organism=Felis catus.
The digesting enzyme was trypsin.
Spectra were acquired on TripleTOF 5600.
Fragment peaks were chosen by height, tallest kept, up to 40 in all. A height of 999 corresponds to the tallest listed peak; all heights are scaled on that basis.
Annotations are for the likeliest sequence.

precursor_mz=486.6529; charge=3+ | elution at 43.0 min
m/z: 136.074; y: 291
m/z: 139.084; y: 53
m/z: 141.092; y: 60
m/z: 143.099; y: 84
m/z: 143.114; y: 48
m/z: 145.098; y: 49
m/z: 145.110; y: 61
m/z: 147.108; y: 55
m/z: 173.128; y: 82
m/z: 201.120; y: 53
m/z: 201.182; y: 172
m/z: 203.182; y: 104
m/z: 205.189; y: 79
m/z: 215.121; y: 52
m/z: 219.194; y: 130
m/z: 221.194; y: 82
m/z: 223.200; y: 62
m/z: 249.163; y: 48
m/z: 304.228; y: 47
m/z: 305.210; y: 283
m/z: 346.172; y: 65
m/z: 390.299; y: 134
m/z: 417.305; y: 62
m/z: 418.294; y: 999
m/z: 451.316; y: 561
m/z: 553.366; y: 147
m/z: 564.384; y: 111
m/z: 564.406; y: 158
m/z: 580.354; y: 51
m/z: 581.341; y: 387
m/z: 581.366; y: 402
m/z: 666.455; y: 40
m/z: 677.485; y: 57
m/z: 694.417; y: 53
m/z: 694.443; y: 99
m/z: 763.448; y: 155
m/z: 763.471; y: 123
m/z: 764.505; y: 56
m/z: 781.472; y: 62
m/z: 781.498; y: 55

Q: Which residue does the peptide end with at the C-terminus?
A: Lysine, i.e. K.

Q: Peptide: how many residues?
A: 7 residues long.

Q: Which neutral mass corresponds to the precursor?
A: 1456.937 Da, which is the difference m/z − 1.00728 multiplied by 3.

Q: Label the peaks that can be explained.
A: y1+ +K(itraq8) at 451.32; y2+ +L at 564.41; y3+ +L at 677.49; y4+ +S at 764.51; b1+ +(itraq8)-I at 418.29; b2+ +Y at 581.37; b3+ +I at 694.44; b4+ +S at 781.47; b4-H2O+ at 763.47; a1+ at 390.30; a2+ at 553.37; a3+ at 666.46; Imm-Y at 136.07; cleaved tag at 305.21

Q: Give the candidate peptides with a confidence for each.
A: (itraq8)-IYISLLK(itraq8) (0.99)

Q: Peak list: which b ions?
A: b1, b2, b3 and b4.